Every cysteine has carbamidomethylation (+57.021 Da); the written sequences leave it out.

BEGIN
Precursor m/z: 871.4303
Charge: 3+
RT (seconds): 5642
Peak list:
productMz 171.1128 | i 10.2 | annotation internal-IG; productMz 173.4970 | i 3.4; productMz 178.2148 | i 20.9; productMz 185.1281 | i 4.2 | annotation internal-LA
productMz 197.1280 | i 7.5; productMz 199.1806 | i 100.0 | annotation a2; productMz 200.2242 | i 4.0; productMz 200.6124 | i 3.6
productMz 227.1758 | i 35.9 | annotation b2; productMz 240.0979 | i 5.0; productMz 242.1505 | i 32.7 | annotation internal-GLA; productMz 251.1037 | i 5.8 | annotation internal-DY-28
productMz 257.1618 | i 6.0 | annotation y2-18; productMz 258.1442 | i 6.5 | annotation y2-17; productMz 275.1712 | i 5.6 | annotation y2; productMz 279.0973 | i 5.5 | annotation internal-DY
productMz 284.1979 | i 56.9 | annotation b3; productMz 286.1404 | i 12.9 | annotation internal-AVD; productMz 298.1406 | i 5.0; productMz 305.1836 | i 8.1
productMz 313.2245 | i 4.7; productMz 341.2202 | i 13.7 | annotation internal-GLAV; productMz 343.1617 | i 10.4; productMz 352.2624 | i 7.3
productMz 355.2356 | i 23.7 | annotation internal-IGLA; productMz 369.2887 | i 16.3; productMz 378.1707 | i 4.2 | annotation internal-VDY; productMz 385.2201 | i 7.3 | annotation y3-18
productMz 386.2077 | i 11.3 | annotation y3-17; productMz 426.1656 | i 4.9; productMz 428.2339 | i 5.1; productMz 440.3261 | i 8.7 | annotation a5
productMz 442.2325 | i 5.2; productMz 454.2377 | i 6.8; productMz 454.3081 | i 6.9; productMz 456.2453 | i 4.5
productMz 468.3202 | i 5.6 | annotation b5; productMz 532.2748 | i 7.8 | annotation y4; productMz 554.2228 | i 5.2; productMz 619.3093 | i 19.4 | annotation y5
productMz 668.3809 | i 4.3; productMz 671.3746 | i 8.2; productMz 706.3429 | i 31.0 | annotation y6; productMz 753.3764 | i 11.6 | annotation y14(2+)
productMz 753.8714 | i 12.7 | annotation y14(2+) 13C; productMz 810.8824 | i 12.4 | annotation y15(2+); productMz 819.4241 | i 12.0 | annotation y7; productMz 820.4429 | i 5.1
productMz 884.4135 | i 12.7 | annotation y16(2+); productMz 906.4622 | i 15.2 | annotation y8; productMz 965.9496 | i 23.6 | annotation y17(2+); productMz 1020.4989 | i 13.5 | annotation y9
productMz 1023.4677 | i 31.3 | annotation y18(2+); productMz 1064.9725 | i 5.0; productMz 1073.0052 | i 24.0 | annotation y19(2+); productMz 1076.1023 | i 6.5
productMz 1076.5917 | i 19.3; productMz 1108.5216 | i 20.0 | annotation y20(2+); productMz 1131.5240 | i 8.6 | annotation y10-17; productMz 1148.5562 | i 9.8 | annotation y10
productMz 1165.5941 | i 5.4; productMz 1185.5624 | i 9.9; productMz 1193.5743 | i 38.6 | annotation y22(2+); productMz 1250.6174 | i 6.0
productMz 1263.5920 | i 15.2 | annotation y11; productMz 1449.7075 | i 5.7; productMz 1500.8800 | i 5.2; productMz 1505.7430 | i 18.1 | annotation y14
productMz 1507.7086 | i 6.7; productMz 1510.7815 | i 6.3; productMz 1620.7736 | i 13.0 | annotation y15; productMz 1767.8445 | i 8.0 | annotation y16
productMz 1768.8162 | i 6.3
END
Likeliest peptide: LIGLAVDYFDGGKDQNSLSSEQQK
Match probability: 99%
Modified residues: none
Calculated monoisotopic mass: 2611.2766 Da
Bonds covered: 18 of 23
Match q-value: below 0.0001
Protein: Lysophospholipid acyltransferase 5 (LPCAT3, Q6P1A2)
Protein's organism: Homo sapiens

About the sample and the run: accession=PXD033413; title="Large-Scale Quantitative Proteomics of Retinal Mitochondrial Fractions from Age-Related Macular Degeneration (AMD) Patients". The material is from Homo sapiens. Sample details: material: retinal pigment epithelium, organelle-enriched fraction; clinical group: early AMD (Minnesota Grading System stage 2). Peptides were produced with trypsin as the protease. Analysis was carried out on Orbitrap Fusion Lumos.